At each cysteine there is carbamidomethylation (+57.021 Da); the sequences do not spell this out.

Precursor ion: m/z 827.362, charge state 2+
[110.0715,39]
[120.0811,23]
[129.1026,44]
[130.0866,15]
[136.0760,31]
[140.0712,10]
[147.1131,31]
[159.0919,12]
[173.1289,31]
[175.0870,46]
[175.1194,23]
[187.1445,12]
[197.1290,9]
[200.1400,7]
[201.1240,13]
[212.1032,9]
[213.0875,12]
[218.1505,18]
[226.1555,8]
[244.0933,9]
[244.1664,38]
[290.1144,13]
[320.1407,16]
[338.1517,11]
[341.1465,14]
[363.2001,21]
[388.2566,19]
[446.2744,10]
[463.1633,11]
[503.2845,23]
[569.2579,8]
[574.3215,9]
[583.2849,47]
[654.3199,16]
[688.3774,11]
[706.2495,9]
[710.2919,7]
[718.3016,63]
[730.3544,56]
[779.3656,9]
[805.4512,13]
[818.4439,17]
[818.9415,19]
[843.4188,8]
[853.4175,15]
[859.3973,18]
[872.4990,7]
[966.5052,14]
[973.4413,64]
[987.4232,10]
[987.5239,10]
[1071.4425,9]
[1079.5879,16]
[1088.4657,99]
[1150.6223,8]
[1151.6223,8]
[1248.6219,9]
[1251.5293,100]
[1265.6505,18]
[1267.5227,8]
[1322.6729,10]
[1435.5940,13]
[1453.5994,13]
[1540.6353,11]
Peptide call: LSW[Oxidation]YDNEFGYSTR
Conf.: high
Mods: oxidation on W3
Elemental formula: C75H100N18O25
Calculated mass: 1652.7107 Da
Share of listed intensity explained: 50%
Observed mass: 1652.709 Da
Fragment matches: 175.1194 [y1], 363.2001 [y3], 583.2849 [y5], 730.3544 [y6], 859.3973 [y7], 973.4413 [y8], 1088.4657 [y9], 1251.5293 [y10], 1453.5994 [y11], 1540.6353 [y12], 201.1240 [b2], 1071.4425 [b8], 1435.5940 [y11-H2O], 718.3016 [y11-H2O^2], 173.1289 [a2], 244.0933 [int NE], 290.1144 [int SW[Oxidation]], 120.0811 [imm(F)], 136.0760 [imm(Y)], 159.0919 [imm(W)]

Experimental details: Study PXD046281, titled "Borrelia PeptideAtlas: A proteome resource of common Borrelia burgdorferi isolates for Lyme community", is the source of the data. Sample organism: Borreliella burgdorferi.